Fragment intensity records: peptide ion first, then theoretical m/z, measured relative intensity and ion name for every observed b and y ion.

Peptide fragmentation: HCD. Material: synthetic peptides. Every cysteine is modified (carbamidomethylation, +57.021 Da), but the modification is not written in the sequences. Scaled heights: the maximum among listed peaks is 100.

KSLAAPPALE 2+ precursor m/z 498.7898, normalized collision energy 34
148.060 63 y1
216.134 1 b2
261.145 38 y2
284.676 18 b6++
329.218 2 b3
332.182 1 y3
333.203 7 b7++
368.721 1 b8++
400.255 7 b4
429.234 8 y4
471.293 49 b5
526.287 37 y5
568.345 22 b6
597.324 1 y6
665.398 5 b7
736.435 100 b8
849.519 19 b9

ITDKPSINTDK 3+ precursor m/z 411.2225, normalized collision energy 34
147.113 12 y1
215.139 4 b2
239.119 1 y4++
262.140 8 y2
363.187 8 y3
387.703 8 y7++
451.751 16 y8++
477.230 16 y4
509.264 3 y9++
559.788 15 y10++
590.314 6 y5
642.346 3 b6
677.346 12 y6
774.399 100 y7
902.494 4 y8
1017.521 1 y9

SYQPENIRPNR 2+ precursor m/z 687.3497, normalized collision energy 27
175.119 46 y1
251.103 49 b2
379.161 40 b3
385.225 48 y6++
386.215 98 y3
498.273 100 y8++
562.302 60 y9++
769.443 22 y6
988.485 49 b8
995.538 63 y8
1199.580 33 b10

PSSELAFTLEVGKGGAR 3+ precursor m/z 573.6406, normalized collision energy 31
175.119 21 y1
185.092 49 b2
244.651 3 y5++
272.124 11 b3
273.161 15 y6++
303.178 6 y3
322.696 26 y7++
360.199 47 y4
387.217 14 y8++
401.167 25 b4
443.759 20 y9++
494.283 33 y10++
514.251 21 b5
545.315 100 y6
567.817 50 y11++
585.288 26 b6
603.336 74 y12++
644.384 58 y7
659.878 62 y13++
724.399 25 y14++
732.356 16 b7
767.915 80 y15++
773.426 70 y8
811.431 88 y16++
833.404 10 b8
886.510 34 y9
946.488 5 b9
987.558 42 y10
1075.531 7 b10
1134.627 28 y11
1205.664 15 y12

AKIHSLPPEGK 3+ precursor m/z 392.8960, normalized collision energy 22
147.113 2 y1
200.139 3 b2
204.134 18 y2
215.618 1 y4++
225.645 4 b4++
264.145 61 y5++
269.161 7 b5++
313.223 1 b3
320.687 1 y6++
325.703 47 b6++
333.177 2 y3
374.229 11 b7++
422.756 2 b8++
430.230 29 y4
432.732 5 y8++
450.282 7 b4
487.277 8 b9++
489.274 21 y9++
515.788 1 b10++
527.282 100 y5
537.314 9 b5
553.322 8 y10++
640.366 4 y6
650.398 17 b6
727.398 7 y7
747.451 1 b7

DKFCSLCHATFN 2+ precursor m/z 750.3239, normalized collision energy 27
133.061 30 y1
244.129 63 b2
280.129 56 y2
381.177 15 y3
391.198 43 b3
452.214 10 y4
524.721 26 b8++
551.228 25 b4
560.239 49 b9++
589.273 34 y5
610.763 100 b10++
628.763 5 y10++
638.260 6 b5
684.297 68 b11++
692.810 21 y11++
749.304 30 y6
751.344 17 b6
862.388 10 y7
911.375 15 b7
949.420 34 y8
1048.434 22 b8
1109.450 34 y9
1119.471 38 b9
1220.519 22 b10
1256.519 43 y10
1367.587 4 b11

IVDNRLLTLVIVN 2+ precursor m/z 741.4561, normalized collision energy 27
133.061 21 y1
213.160 31 b2
232.129 53 y2
345.213 10 y3
463.277 16 b8++
519.819 60 b9++
569.353 87 b10++
625.895 14 b11++
824.499 14 b7
925.547 18 b8
1038.631 51 b9
1137.699 100 b10
1250.783 62 b11
1349.851 5 b12

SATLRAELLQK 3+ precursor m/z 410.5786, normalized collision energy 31
147.113 38 y1
159.076 44 b2
251.173 1 y4++
260.124 3 b3
275.171 17 y2
388.255 11 y3
429.264 8 y7++
485.806 29 y8++
501.340 8 y4
529.309 1 b5
536.330 100 y9++
571.848 24 y10++
630.382 1 y5
701.419 6 y6
729.389 5 b7
842.473 4 b8
857.520 1 y7

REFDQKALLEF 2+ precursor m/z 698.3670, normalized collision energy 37
166.086 16 y1
286.151 7 b2
295.129 4 y2
402.704 5 b6++
433.219 9 b3
438.222 46 b7++
494.764 20 b8++
548.246 100 b4
551.306 2 b9++
676.305 62 b5
804.400 35 b6
875.437 23 b7
988.521 21 b8
1101.605 6 b9

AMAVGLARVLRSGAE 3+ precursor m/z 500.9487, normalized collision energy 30
148.060 6 y1
203.085 11 b2
274.122 4 b3
479.775 1 y9++
491.797 1 b10++
536.317 1 y10++
564.828 24 y11++
614.362 25 y12++
649.881 100 y13++
715.401 9 y14++
731.405 1 y7

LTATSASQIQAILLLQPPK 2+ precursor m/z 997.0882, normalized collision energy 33
147.113 4 y1
215.139 8 b2
244.166 18 y2
286.176 2 b3
341.218 100 y3
387.224 5 b4
469.277 8 y4
474.256 2 b5
545.293 7 b6
582.361 9 y5
695.445 10 y6
760.384 8 b8
808.529 12 y7
873.468 5 b9
921.613 9 y8
992.650 12 y9
1072.563 5 b11
1120.709 27 y10
1185.647 2 b12
1233.793 18 y11
1361.851 7 y12
1448.884 13 y13
1519.921 6 y14
1606.953 2 y15

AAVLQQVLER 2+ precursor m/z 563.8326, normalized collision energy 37
143.081 39 b2
175.119 43 y1
242.150 100 b3
304.162 19 y2
322.690 1 y5++
355.234 7 b4
386.719 2 y6++
417.246 30 y3
443.261 2 y7++
483.293 2 b5
492.795 1 y8++
516.314 34 y4
611.351 1 b6
644.373 67 y5
710.420 1 b7
772.431 92 y6
885.515 79 y7
984.584 16 y8
1055.621 1 y9